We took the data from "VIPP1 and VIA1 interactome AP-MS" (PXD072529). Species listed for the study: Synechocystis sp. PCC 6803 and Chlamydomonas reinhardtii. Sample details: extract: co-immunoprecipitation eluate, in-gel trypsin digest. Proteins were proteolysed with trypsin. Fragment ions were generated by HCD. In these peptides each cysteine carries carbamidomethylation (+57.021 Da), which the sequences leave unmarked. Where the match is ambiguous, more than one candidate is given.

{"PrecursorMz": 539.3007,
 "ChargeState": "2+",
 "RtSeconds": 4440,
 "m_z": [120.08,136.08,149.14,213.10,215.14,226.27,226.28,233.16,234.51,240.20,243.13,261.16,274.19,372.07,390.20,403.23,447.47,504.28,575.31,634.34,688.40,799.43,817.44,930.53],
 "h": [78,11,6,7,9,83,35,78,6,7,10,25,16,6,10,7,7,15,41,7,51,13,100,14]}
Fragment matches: 817.44 (y7), 120.08 (immonium F), 233.16 (a2), 688.40 (y6), 575.31 (y5), 261.16 (b2), 274.19 (y2), 504.28 (y4), 930.53 (y8), 799.43 (y7-H2O), 243.13 (internal LE), 390.20 (b3), 215.14 (internal LE-CO), 403.23 (y3)
Rank 1: FLELATEVR, firm, 99%
Formula: C49H80N12O15; Calculated mass: 1076.5866 Da; Matched intensity: 73%; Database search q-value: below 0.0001; Source protein: Bacterial surface antigen (D15) domain-containing protein (CHLRE_03g175200v5, A8IE32); Order taken from the database: V8-R9